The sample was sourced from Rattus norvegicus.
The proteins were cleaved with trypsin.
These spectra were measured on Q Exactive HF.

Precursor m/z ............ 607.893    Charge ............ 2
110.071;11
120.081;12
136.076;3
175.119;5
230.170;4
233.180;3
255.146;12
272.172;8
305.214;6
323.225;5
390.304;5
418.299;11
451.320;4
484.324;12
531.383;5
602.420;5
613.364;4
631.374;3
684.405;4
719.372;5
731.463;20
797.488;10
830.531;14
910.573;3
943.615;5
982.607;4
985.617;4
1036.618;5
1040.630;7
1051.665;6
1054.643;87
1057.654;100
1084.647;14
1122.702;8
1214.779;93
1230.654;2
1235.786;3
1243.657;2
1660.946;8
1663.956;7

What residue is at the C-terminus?
Arginine, symbol R.

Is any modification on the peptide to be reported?
Yes, report a TMTpro tag on the N-terminus.

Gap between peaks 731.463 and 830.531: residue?
The difference is 99.068, which corresponds to valine (V), residue mass 99.068.

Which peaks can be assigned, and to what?
y1 (175.12); y2 (272.17); y4 (484.32); y5 (613.36); y6 (684.41); y7 (797.49); b1 (418.30); b2 (531.38); b3 (602.42); b4 (731.46); b5 (830.53); b6 (943.62); y2-NH3 (255.15); a1 (390.30); p (1214.78); intact tag (305.21)

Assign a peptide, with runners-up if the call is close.
(+304.21)-ILAEVLPR (99%)

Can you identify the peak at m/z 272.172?
Ion: y2. m/z: 272.172. Corresponds to the last 2 residues (PR), charge 1+.